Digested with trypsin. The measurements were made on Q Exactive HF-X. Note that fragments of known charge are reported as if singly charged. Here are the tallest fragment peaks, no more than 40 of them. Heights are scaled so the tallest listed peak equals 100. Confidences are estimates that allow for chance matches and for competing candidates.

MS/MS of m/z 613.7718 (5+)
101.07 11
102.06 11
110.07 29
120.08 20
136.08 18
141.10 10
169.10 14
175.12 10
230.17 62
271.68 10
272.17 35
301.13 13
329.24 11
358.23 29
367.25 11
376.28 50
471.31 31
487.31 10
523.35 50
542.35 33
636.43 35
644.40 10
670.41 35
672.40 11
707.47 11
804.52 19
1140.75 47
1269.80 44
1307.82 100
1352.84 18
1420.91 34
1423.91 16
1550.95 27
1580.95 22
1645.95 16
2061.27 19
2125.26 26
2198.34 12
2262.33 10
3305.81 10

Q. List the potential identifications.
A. (tmt)-QLAQIK(tmt)EM(ox)VELPLRHPALFK(tmt)
Estimated confidence: 0.99

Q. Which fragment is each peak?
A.
376.28,y1
523.35,y2
636.43,y3
707.47,y4
804.52,y5
1307.82,y9
1420.91,y10
358.23,b1
471.31,b2
542.35,b3
670.41,b4
1140.75,b6
1269.80,b7
1352.84,b8-CH4SO
1580.95,b10-CH4SO
141.10,int(PA-CO)
169.10,int(PA)
367.25,int(PLR)
487.31,int(K(tmt)E)
672.40,int(PLRHPA)
101.07,Q immonium
102.06,E immonium
110.07,H immonium
120.08,F immonium
230.17,tag ion

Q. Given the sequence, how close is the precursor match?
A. Calculation gives m/z 613.7721, hence an error of -0.4 ppm.